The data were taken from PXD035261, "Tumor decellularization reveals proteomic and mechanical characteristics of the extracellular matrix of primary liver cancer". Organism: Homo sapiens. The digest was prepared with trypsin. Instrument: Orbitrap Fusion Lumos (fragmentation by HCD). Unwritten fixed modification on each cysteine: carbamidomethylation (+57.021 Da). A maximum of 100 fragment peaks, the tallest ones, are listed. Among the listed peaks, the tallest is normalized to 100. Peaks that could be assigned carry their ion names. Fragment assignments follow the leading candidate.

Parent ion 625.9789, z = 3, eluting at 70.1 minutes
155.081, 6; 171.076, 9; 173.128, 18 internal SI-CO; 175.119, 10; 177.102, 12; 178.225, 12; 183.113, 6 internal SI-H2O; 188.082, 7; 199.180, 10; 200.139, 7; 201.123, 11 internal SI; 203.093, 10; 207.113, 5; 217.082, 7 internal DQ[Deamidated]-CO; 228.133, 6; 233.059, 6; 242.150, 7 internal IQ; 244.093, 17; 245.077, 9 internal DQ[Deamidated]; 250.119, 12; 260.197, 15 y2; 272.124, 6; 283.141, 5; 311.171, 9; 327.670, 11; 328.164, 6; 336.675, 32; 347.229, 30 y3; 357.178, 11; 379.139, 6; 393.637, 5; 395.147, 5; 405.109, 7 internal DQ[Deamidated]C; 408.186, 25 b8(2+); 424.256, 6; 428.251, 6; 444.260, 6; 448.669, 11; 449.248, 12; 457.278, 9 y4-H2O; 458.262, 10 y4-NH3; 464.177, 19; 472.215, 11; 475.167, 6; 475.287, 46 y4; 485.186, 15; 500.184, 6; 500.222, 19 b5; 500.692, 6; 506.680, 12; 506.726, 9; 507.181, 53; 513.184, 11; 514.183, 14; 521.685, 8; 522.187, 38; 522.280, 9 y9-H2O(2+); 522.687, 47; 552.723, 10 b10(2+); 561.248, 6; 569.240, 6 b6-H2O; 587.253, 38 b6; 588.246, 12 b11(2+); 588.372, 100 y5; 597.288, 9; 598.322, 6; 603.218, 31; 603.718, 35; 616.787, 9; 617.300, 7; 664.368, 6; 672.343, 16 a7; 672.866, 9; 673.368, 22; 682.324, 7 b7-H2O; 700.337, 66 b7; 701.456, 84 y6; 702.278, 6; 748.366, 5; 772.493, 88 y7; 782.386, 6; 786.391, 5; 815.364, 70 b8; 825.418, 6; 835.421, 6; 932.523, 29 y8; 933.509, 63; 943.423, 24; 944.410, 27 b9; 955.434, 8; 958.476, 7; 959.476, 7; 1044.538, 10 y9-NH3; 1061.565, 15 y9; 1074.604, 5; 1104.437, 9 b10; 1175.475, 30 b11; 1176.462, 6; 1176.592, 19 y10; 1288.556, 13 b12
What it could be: {"GNRGDSIDQ[Deamidated]CALIQSIK": "99%"}
Formula: C76H130N24O29S
Monoisotopic mass: 1874.9156 Da
Mass error: -0.4 ppm
Share of listed intensity explained: 52%
Bond coverage: 11 of 16
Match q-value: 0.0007
Protein match: Collagen alpha-3(VI) chain (COL6A3, P12111)